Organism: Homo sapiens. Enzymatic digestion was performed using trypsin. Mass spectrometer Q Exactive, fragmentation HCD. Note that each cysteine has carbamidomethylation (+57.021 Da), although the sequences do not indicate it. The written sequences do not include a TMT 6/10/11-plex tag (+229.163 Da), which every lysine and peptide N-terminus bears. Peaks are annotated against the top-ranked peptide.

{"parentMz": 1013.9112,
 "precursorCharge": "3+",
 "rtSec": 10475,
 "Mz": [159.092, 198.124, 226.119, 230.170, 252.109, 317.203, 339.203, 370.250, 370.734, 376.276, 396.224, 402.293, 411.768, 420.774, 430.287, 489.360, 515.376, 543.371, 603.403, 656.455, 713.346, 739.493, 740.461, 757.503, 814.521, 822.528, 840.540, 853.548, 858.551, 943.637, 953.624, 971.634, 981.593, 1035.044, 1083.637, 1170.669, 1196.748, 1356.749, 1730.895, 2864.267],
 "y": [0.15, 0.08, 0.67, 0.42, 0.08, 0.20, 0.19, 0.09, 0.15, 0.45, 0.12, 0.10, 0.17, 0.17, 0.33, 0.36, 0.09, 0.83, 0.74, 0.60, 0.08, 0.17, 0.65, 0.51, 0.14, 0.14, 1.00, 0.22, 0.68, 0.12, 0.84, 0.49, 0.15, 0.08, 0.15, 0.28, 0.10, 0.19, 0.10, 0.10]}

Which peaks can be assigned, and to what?
y1 at 376.276 | y2 at 489.360 | y3 at 603.403 | y4 at 740.461 | y4^2 at 370.734 | y5 at 853.548 | y7 at 1083.637 | y8 at 1170.669 | y9 at 1356.749 | y13 at 1730.895 | y16^2 at 1035.044 | b1 at 317.203 | b2 at 430.287 | b3 at 543.371 | b4 at 656.455 | b5 at 757.503 | b6 at 858.551 | b7 at 971.634 | b9 at 1196.748 | b5-H2O at 739.493 | b6-H2O at 840.540 | b7-H2O at 953.624 | a2 at 402.293 | a3 at 515.376 | a7 at 943.637 | int PQ-CO at 198.124 | int PQ at 226.119 | int HN at 252.109 | int IPQ at 339.203 | int PQIG at 396.224 | immonium W at 159.092 | cleaved tag at 230.170

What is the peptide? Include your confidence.
1. SLLLTTIPQIGSTEWSETLHNLK, 0.99

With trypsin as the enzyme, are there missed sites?
It has none.

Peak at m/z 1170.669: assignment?
That peak, m/z 1170.669, is y8: the last 8 residues (SETLHNLK), charge 1+.